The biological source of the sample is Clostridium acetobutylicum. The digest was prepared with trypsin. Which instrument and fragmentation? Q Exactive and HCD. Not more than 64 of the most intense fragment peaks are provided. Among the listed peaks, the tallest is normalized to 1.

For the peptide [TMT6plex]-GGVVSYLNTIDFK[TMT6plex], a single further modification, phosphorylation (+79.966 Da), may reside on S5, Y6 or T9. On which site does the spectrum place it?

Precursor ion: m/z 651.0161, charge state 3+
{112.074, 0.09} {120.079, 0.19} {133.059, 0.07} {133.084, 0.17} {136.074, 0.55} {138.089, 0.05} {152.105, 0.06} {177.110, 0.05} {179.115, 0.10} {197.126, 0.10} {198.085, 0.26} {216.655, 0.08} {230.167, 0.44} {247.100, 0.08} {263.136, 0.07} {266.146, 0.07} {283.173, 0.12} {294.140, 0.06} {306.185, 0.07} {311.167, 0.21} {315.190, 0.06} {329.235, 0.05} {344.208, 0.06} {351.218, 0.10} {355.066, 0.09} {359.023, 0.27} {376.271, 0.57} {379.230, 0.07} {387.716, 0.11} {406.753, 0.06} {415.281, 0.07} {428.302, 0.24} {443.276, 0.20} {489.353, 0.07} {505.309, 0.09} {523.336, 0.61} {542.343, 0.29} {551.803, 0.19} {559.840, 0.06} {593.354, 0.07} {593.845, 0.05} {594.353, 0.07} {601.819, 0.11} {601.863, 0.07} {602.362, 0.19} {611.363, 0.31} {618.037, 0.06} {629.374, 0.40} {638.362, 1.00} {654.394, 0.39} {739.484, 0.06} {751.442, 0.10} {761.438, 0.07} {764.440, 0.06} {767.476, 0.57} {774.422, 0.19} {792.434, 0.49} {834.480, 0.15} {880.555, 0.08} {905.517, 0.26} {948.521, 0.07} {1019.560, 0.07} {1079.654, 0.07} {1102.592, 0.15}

T9 is the site: [TMT6plex]-GGVVSYLNT[Phospho]IDFK[TMT6plex]. The ion evidence from b6 at 792.434, b7 at 905.517 and b8 at 1019.560 matches a modified T9 and not a modification on Y6. Localization to T9 is in line with b5 at 629.374, b6 at 792.434 and b7 at 905.517; localization to S5 is not.

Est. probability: 99%
Marked peaks: 120.079 is Imm-F, 136.074 is Imm-Y, 230.167 is cleaved tag, 344.208 is b2, 376.271 is y1, 415.281 is a3, 443.276 is b3, 523.336 is y2, 542.343 is b4, 611.363 is b5-H2O, 629.374 is b5, 638.362 is y3, 751.442 is y4, 764.440 is a6, 774.422 is b6-H2O, 792.434 is b6, 834.480 is y5-H3PO4, 905.517 is b7, 948.521 is y6-H3PO4, 1019.560 is b8, 1102.592 is b9-H3PO4